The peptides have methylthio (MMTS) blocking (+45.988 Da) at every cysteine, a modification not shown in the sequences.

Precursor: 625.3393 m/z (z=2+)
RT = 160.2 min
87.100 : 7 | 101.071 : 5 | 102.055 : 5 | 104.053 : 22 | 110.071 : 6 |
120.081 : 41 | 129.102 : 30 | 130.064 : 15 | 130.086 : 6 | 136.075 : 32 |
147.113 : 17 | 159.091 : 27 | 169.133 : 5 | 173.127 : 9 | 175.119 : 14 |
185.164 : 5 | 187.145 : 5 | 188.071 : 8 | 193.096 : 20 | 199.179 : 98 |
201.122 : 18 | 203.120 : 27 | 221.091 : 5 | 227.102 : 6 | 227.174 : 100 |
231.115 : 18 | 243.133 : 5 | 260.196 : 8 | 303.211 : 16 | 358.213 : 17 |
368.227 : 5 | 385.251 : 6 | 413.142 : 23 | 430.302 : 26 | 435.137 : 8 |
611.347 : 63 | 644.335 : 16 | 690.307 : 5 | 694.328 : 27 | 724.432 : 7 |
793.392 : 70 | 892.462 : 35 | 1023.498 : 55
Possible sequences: {"LLMVVCDGLIK": "99%"}
Modifications: only the fixed ones
Elemental formula: C55H100N12O14S3
Theoretical neutral mass: 1248.6644 Da
Error: -0.3 ppm
Source protein: Chitin synthase 3 (CHS3, P29465)
Protein positions: 686-696
Neutral mass: 1248.664 Da
Residues whose order the peaks leave open: C6-D7, G8-L9
Labelled peaks:
y1: 147.113
y2: 260.196
y4: 430.302
y6: 694.328
y7: 793.392
y8: 892.462
y9: 1023.498
b2: 227.174
b3: 358.213
y1-H2O: 129.102
y1-NH3: 130.086
a2: 199.179
int(MV-CO): 203.120
int(MV): 231.115
int(CDGL): 435.137
M immonium: 104.053

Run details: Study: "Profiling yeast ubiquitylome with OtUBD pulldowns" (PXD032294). The sample analysed here came from Saccharomyces cerevisiae. Sample conditions: material: whole cell lysate, affinity pulldown eluate; medium: YPD; time: mid-exponential phase. Proteolytic enzyme: trypsin. Acquisition was done on Q Exactive.